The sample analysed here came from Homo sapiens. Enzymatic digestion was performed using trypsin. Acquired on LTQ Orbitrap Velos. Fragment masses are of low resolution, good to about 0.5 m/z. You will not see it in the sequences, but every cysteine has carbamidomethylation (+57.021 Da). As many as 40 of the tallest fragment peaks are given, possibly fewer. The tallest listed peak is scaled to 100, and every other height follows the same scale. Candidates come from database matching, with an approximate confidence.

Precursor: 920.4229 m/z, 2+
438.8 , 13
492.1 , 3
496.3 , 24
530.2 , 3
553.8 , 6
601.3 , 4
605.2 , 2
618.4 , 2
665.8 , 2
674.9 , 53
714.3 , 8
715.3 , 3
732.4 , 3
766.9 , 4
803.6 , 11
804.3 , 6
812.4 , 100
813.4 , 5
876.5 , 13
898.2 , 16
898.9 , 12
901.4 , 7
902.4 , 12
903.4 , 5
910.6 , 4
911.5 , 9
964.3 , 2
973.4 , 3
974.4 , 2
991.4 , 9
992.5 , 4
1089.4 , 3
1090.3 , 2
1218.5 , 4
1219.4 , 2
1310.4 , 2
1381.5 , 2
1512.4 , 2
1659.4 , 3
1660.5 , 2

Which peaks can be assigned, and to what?
- 438.8: y_7^2+
- 492.1: b_4
- 496.3: y_8^2+
- 530.2: y_4
- 553.8: y_9^2+
- 601.3: y_5
- 605.2: b_5
- 618.4: y_10^2+
- 674.9: y_11^2+
- 714.3: y_6
- 715.3: y_6 M+1
- 732.4: y_12^2+
- 812.4: y_13^2+
- 876.5: y_7
- 911.5: p-H2O^2+
- 964.3: b_8
- 973.4: y_8-H2O
- 991.4: y_8
- 992.5: y_8 M+1
- 1218.5: y_10-NH3
- 1219.4: y_10-NH3 M+1
- 1310.4: b_11
- 1381.5: b_12

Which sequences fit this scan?
TDCDIEDDR[+6.0201]LAAMFR[+6.0201]
Reliability: secure, 99%

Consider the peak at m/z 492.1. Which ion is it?
You are looking at b_4 at m/z 492.1, which corresponds to the first 4 residues (TDCD), charge 1+.

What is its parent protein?
Acetyl-CoA carboxylase 1 (ACACA, Q13085), residues 1295 to 1309.

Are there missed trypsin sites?
No, none.

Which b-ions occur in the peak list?
b4, b5, b8, b11 and b12.